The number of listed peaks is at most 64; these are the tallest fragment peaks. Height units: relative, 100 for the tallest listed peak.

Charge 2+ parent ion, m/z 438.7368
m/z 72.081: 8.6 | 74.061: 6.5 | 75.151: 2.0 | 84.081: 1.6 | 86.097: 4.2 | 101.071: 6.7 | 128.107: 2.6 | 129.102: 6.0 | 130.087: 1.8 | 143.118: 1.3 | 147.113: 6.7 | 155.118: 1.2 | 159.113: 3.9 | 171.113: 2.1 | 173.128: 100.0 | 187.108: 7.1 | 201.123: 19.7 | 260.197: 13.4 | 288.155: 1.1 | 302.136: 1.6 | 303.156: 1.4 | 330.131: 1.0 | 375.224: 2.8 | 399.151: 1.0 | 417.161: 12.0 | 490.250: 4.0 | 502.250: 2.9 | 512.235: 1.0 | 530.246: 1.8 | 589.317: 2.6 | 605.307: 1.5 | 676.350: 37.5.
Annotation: 147.113 -> y1 | 260.197 -> y2 | 375.224 -> y3 | 490.250 -> y4 | 589.317 -> y5 | 676.350 -> y6 | 201.123 -> b2 | 288.155 -> b3 | 502.250 -> b5 | 129.102 -> y1-H2O | 130.087 -> y1-NH3 | 74.061 -> a1 | 173.128 -> a2 | 159.113 -> internal-VS-CO | 187.108 -> internal-VS | 302.136 -> internal-SVD | 330.131 -> internal-VDD | 417.161 -> internal-SVDD | 72.081 -> imm. V | 84.081 -> imm. K-NH3 | 86.097 -> imm. L/I
Hits: {"TVSVDDIK": "99%"}
Mods: none
Theoretical neutral mass: 875.4600 Da
Precursor mass error: -1.1 ppm
Intensity explained: 92%
Backbone bonds with an ion: 6 of 7
Protein match: Aconitate hydratase (Pden_4301, A1BA21)
Protein positions: 62-69
Species: Paracoccus denitrificans
Observed mass: 875.459 Da

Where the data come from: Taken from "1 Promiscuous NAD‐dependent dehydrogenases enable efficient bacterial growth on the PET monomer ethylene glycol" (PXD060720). The sample comes from Paracoccus denitrificans SD1. Conditions of this sample: material: cells. Digestion enzyme: trypsin. Precursors were fragmented using HCD; instrument: Orbitrap Exploris 480.